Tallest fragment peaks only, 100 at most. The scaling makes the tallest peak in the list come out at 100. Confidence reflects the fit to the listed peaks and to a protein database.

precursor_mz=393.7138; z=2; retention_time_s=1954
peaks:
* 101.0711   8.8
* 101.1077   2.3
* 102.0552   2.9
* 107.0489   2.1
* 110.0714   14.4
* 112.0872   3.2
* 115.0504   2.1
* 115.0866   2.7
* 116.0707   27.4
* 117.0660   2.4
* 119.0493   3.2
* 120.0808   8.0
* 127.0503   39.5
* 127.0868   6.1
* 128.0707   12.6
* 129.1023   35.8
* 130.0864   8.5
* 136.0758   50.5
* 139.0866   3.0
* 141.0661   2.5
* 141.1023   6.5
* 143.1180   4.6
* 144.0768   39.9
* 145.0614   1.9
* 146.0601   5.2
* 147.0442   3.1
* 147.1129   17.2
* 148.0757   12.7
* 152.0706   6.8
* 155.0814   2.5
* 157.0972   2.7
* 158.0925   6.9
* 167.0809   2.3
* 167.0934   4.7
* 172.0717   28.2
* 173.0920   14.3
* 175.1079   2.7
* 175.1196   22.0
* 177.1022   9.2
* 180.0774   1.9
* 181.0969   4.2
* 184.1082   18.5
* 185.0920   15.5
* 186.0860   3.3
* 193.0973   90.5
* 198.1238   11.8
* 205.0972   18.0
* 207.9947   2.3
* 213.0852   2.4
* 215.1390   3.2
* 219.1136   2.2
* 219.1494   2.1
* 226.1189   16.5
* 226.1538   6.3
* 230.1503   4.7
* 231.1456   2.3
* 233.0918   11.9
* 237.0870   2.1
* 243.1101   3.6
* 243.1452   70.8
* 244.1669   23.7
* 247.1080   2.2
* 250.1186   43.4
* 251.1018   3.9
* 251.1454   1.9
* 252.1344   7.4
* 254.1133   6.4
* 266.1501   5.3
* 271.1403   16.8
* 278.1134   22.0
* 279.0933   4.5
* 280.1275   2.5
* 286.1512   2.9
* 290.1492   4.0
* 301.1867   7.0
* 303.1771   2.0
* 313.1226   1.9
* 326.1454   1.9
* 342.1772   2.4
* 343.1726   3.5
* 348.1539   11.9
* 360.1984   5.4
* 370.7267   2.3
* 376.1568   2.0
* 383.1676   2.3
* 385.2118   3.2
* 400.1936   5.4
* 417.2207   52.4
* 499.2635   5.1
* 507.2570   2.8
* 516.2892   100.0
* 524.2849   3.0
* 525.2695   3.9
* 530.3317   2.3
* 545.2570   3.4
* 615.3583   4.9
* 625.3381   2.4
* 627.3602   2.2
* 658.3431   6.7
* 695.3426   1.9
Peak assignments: {"imm Q": 101.0711, "imm R-NH3": 112.0872, "a1": 144.0768, "y1-NH3": 158.0925, "b1": 172.0717, "y1": 175.1196, "internal-GGQ": 243.1101, "a2": 243.1452, "b2-NH3": 254.1133, "b2": 271.1403, "y2-NH3": 286.1512, "y2": 303.1771, "internal-VGGQ": 342.1772, "y3-NH3": 343.1726, "y3": 360.1984, "y4-NH3": 400.1936, "y4": 417.2207, "y5-NH3": 499.2635, "y5": 516.2892, "y6": 615.3583}
Potential peptides:
  [Carbamidomethyl]-NVVGGQR | 0.85
  another sequence or form | 0.15
Precursor error: -1.7 ppm
Bond coverage: 6 of 6
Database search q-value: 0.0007
From protein: 14-3-3 protein sigma (SFN, P31947)
Order not shown by the fragments: none

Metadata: Material from Homo sapiens was analysed. Sample conditions: material: skin stratum corneum (tape strip); clinical group: actinic keratosis lesion. Enzyme: trypsin. The peptide ions were fragmented by HCD; the mass spectrometer was Q Exactive.